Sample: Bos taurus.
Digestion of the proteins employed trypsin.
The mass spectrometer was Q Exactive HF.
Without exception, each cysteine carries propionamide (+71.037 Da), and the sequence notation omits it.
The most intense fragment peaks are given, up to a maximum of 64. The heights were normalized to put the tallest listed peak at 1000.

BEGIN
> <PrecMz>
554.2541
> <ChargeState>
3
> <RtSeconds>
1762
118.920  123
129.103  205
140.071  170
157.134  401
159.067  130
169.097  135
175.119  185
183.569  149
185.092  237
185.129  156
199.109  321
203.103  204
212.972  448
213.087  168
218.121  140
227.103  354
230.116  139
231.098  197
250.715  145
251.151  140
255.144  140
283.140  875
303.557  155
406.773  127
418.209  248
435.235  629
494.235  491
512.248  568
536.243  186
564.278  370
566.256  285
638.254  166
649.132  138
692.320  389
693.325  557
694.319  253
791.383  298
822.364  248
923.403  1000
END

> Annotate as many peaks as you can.
y(1)	175.12
y(3)	435.24
y(3)^2+	218.12
y(4)	564.28
y(5)	693.33
y(6)	822.36
y(7)	923.40
b(2)	230.12
b(5)	512.25
y(3)-NH3	418.21
y(9)-H2O^2+	566.26
b(2)-NH3	213.09
b(5)-H2O	494.24
internal PA	169.10
internal TP	199.11
internal ET-CO	203.10
internal PE	227.10
internal ET	231.10
internal PAN	283.14

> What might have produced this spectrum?
1. QTPANPETEEEPYR (secure, 99%)

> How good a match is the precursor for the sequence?
By calculation the m/z is 554.2532, which means an error of +1.7 ppm.

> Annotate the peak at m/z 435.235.
m/z 435.235, ion y(3), the last 3 residues (PYR), charge 1+.